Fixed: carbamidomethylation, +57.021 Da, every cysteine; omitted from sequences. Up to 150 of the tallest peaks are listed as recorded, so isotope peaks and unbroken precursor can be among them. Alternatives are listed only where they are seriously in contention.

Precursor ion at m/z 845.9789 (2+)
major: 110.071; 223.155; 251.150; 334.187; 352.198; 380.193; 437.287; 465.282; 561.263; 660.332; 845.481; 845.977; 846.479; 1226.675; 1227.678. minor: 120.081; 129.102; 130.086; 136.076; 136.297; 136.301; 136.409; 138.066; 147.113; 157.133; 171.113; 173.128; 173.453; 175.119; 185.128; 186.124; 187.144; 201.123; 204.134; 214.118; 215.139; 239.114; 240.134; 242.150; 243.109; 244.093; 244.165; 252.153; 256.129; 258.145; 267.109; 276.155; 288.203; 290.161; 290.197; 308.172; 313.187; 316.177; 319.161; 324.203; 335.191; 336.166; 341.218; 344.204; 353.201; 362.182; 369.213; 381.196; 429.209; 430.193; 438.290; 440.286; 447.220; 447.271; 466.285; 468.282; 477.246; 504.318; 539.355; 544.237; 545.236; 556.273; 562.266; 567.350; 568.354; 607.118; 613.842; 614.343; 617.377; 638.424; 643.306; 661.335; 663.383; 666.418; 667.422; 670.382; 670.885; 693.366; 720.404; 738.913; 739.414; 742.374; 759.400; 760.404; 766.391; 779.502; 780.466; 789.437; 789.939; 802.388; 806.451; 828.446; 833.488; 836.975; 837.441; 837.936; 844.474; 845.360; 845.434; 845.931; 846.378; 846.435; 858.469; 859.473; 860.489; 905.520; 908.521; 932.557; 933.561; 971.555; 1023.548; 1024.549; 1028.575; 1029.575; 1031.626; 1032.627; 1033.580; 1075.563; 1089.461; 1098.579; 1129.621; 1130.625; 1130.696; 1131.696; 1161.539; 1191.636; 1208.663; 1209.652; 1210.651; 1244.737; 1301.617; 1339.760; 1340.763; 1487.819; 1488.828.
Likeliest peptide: ITHLPTGLVVVNQDGK
Confidence: probable
Alternative assignments: ITHLPTGIVVVNQDGK (outside chance)
Mods: none; Calculated monoisotopic mass: 1689.9414 Da; Mass error: +1.1 ppm; Bond coverage: 15 of 15; Measured neutral mass: 1689.943 Da; Order not fixed by the main ion series: none
Ion assignments (best match): [(110.071, "imm(H)"), (129.102, "y1-H2O"), (130.086, "y1-NH3"), (147.113, "y1"), (171.113, "int. GL"), (186.124, "y2-H2O"), (187.144, "a2"), (204.134, "y2"), (214.118, "int. VN"), (215.139, "b2"), (223.155, "int. HL-CO"), (239.114, "int. TH"), (243.109, "int. NQ"), (244.093, "int. QD"), (251.150, "int. HL"), (252.153, "int. HL M+1"), (256.129, "int. PTG"), (313.187, "int. VVN"), (319.161, "y3"), (324.203, "a3"), (334.187, "b3-H2O"), (335.191, "b3-H2O M+1"), (352.198, "b3"), (353.201, "b3 M+1"), (369.213, "int. LPTG"), (429.209, "y4-H2O"), (430.193, "y4-NH3"), (437.287, "a4"), (438.290, "a4 M+1"), (447.220, "y4"), (447.271, "b4-H2O"), (465.282, "b4"), (466.285, "b4 M+1"), (468.282, "int. PTGLV"), (544.237, "y5-NH3"), (545.236, "y5-NH3 M+1"), (561.263, "y5"), (562.266, "y5 M+1"), (567.350, "int. PTGLVV"), (568.354, "int. PTGLVV M+1"), (613.842, "y12²⁺"), (614.343, "y12²⁺ M+1"), (643.306, "y6-NH3"), (660.332, "y6"), (661.335, "y6 M+1"), (663.383, "b6"), (670.382, "y13²⁺"), (670.885, "y13²⁺ M+1"), (720.404, "b7"), (738.913, "y14²⁺"), (739.414, "y14²⁺ M+1"), (742.374, "y7-NH3"), (759.400, "y7"), (760.404, "y7 M+1"), (789.437, "y15²⁺"), (789.939, "y15²⁺ M+1"), (833.488, "b8"), (836.975, "parent-H2O²⁺"), (845.977, "parent²⁺"), (846.479, "parent²⁺ M+1"), (858.469, "y8"), (859.473, "y8 M+1"), (932.557, "b9"), (933.561, "b9 M+1"), (971.555, "y9"), (1028.575, "y10"), (1029.575, "y10 M+1"), (1031.626, "b10"), (1032.627, "b10 M+1"), (1129.621, "y11"), (1130.625, "y11 M+1"), (1130.696, "b11"), (1131.696, "b11 M+1"), (1208.663, "y12-H2O"), (1209.652, "y12-NH3"), (1210.651, "y12-NH3 M+1"), (1226.675, "y12"), (1227.678, "y12 M+1"), (1244.737, "b12"), (1339.760, "y13"), (1340.763, "y13 M+1"), (1487.819, "b14"), (1488.828, "b14 M+1")]

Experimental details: Species listed for the study: Sulfurospirillum multivorans and Sulfurospirillum cavolei NBRC 109482. Sample details: material: cells; extract: crude extract, short SDS gel cleanup. The enzyme used for digestion was trypsin. Instrument = Orbitrap Fusion; fragmentation = HCD.